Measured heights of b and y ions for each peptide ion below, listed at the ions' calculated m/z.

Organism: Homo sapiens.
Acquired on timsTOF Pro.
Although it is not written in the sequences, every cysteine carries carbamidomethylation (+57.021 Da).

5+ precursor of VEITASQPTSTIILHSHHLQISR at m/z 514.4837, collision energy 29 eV
229.12 [739] b2 | 375.24 [348] y3 | 489.27 [362] y8++ | 503.29 [971] y4
514.29 [696] b5 | 557.80 [703] y9++ | 601.32 [573] b6 | 614.34 [884] y10++
616.38 [717] y5 | 670.88 [566] y11++ | 727.42 [696] y12++ | 729.38 [674] b7
753.44 [225] y6 | 777.95 [696] y13++ | 821.46 [609] y14++ | 826.43 [167] b8
871.99 [667] y15++ | 890.50 [964] y7 | 927.48 [623] b9 | 977.53 [152] y8
1097.58 [645] b20++ | 1114.59 [138] y9 | 1227.67 [1000] y10 | 1340.75 [420] y11
1341.73 [297] b13

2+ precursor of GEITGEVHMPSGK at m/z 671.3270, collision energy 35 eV
291.17 [1000] y3 | 388.22 [526] y4 | 401.20 [588] b4 | 458.22 [553] b5
519.26 [570] y5 | 656.32 [509] y6 | 686.34 [833] b7 | 755.39 [430] y7
823.39 [184] b8 | 941.45 [500] y9 | 954.43 [588] b9 | 1042.50 [737] y10
1155.58 [482] y11

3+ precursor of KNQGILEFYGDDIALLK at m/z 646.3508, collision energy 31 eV
373.28 [460] y3 | 392.22 [726] b7++ | 428.23 [573] b4 | 504.27 [669] y9++
541.31 [693] b5 | 557.40 [548] y5 | 654.39 [1000] b6 | 672.43 [686] y6
690.83 [992] b12++ | 783.44 [323] b7 | 844.48 [282] y8 | 930.50 [597] b8
1007.54 [419] y9 | 1154.61 [693] y10 | 1283.65 [395] y11